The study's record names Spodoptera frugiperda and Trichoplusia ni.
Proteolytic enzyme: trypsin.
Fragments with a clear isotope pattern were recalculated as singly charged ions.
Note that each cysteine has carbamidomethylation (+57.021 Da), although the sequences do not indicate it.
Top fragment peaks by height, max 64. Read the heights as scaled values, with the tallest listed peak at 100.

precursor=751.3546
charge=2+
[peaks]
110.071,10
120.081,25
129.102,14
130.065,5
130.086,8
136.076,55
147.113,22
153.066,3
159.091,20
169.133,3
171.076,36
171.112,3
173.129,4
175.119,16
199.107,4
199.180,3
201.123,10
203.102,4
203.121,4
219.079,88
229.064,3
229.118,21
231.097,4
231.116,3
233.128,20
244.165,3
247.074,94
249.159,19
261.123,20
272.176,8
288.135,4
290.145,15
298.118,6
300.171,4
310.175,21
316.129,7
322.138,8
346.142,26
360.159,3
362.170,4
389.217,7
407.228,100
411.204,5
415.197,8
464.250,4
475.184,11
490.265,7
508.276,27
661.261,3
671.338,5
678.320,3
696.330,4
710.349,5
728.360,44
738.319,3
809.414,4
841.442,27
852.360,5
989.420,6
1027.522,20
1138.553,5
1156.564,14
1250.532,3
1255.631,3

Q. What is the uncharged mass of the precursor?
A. Neutral mass = 2 × (m/z − 1.00728) = 1500.695 Da.

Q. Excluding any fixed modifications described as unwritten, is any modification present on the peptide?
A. Nope.

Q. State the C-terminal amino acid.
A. Lysine (K).

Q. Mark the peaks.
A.
407.228  y3
247.074  b2
219.079  a2
136.076  imm. Y
728.360  y6
841.442  y7
508.276  y4
346.142  b3
147.113  y1
310.175  y2
229.118  internal-VE
159.091  imm. W
1027.522  y8
233.128  internal-PY-28
261.123  internal-PY
129.102  y1-18
1156.564  y9
475.184  b4
201.123  internal-VE-28
130.086  y1-17
322.138  internal-GYT
415.197  internal-VEW
272.176  internal-WL-28
490.265  y4-18
389.217  y3-18
316.129  internal-EW
298.118  internal-EW-18
710.349  y6-18
671.338  y5
1138.553  y9-18
288.135  internal-EW-28
203.121  internal-MV-28
300.171  internal-WL
362.170  internal-YTP
199.107  internal-TP
661.261  b5
229.064  b2-18
171.112  internal-LG
1255.631  y10
231.116  internal-MV
360.159  internal-MVE

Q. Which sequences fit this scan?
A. DMVEWLGYTPYK [0.99]

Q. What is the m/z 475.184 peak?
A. The peak at m/z 475.184 belongs to b4, i.e. the first 4 residues (DMVE), charge 1+.

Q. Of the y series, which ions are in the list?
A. y1, y2, y3, y4, y5, y6, y7, y8, y9 and y10.

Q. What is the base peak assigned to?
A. At m/z 407.228: y3, corresponding to the last 3 residues (PYK), charge 1+.

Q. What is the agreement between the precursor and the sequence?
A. Calculation gives m/z 751.3552, hence an error of -0.8 ppm.